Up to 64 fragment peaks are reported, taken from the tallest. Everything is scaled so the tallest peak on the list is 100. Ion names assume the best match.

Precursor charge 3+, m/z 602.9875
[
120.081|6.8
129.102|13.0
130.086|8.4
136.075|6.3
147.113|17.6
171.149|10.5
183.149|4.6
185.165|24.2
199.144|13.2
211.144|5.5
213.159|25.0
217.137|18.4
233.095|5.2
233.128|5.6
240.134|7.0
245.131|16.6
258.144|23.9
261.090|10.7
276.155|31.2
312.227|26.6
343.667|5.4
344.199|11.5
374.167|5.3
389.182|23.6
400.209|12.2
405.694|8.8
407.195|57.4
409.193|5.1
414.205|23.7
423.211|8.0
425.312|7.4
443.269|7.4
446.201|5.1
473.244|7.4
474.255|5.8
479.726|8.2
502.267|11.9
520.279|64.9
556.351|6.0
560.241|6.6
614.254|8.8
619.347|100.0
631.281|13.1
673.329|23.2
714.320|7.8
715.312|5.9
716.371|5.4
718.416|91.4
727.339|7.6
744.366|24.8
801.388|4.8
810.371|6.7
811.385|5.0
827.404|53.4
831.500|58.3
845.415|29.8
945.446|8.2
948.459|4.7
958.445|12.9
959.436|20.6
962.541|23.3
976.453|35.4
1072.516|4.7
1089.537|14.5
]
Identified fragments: 129.102 (y1-H2O); 130.086 (y1-NH3); 136.075 (Y immonium); 147.113 (y1); 171.149 (int VV-CO); 183.149 (a2); 185.165 (int LV-CO); 199.144 (int VV); 211.144 (b2); 213.159 (int LV); 217.137 (int ML-CO); 233.095 (int TM); 245.131 (int ML); 258.144 (y2-H2O); 261.090 (int ME); 276.155 (y2); 312.227 (int LVV); 344.199 (int MLV); 389.182 (y3-H2O); 407.195 (y3); 425.312 (int LVVL); 443.269 (int MLVV); 446.201 (int PYQG); 473.244 (int VLME); 502.267 (b4); 520.279 (y4); 619.347 (y5); 631.281 (int PYQGNA); 673.329 (b6); 716.371 (a7); 718.416 (y6); 727.339 (b7-NH3); 744.366 (b7); 827.404 (b8-H2O); 831.500 (y7); 845.415 (b8); 948.459 (a9); 958.445 (b9-H2O); 959.436 (b9-NH3); 962.541 (y8); 976.453 (b9); 1072.516 (b10-NH3); 1089.537 (b10)
Likeliest peptide: LPYQGNATMLVVLMEK
P(correct): 0.98
PTMs: none; Formula: C81H135N19O23S2; Precursor mass error: -0.7 ppm; Observed mass: 1805.941 Da; Order not shown by the fragments: L1-P2, Y3-Q4, G5-N6

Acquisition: Source organism: Homo sapiens. Digestion: trypsin. Fragmentation technique: HCD.